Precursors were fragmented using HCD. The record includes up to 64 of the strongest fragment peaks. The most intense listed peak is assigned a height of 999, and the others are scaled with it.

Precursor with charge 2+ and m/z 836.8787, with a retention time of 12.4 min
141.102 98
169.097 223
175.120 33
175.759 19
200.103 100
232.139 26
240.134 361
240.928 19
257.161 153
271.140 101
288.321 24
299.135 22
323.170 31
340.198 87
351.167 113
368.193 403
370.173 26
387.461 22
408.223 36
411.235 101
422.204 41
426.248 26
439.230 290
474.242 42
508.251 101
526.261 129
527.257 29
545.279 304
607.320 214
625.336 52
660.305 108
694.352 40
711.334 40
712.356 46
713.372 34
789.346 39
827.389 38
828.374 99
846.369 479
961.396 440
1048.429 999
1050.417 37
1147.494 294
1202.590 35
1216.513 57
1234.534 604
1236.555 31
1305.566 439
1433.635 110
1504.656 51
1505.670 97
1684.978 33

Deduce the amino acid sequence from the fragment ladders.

The 2+ precursor ion, m/z 836.8787, has neutral mass 1671.743 Da.

y series, C-terminal residue first, counted from water plus a proton (19.018):
y1 175.120: +156.102 = R
y2 232.139: +57.019 = G
y(n) 474.242: +242.103 = possibly N + Q (order not shown)
y(n) 545.279: +71.037 = A
y(n) 660.305: +115.026 = D
y(n) 789.346: +129.041 = E
y(n) 846.369: +57.023 = G
y(n) 961.396: +115.027 = maybe D
y(n) 1048.429: +87.033 = S
y(n) 1147.494: +99.065 = V
y(n) 1234.534: +87.040 = S
y(n) 1305.566: +71.032 = A
y(n) 1433.635: +128.069 = Q
y(n) 1504.656: +71.021 = A
Difference between MH+ and the last y ion: 168.09 = possibly A + P (order not shown)

The b-ion series, read from the N-terminus, with a start of 1.007 (one proton):
b2 169.097: +168.090 = possibly A + P (order not shown)
b3 240.134: +71.037 = A
b4 368.193: +128.059 = Q
b5 439.230: +71.037 = A
b6 526.261: +87.031 = S
b7 625.336: +99.075 = V
b8 712.356: +87.020 = S
b9 827.389: +115.033 = maybe D

Partial sequence: (168.090 Da)AQASVS(115.033 Da)GEDA(242.103 Da)GR.

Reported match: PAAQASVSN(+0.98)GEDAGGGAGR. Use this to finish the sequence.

PA weighs 168.090, for the gap of 168.090.
N(+0.98) weighs 115.027, for the gap of 115.033.
GGGA weighs 242.102, for the gap of 242.103.
The peptide's calculated mass is 1671.745 Da.

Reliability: 0.99
Marked peaks:
175.12 y1
232.14 y2
474.24 y6
545.28 y7
660.31 y8
789.35 y9
846.37 y10
961.40 y11
1048.43 y12
1147.49 y13
1234.53 y14
1305.57 y15
1433.64 y16
1504.66 y17
169.10 b2
240.13 b3
368.19 b4
439.23 b5
526.26 b6
625.34 b7
712.36 b8
827.39 b9
1216.51 y14-H2O
351.17 b4-NH3
422.20 b5-NH3
508.25 b6-H2O
607.32 b7-H2O
694.35 b8-H2O
141.10 a2
340.20 a4
411.24 a5
828.37 precursor-NH3++
200.10 internal-AQ
271.14 internal-AAQ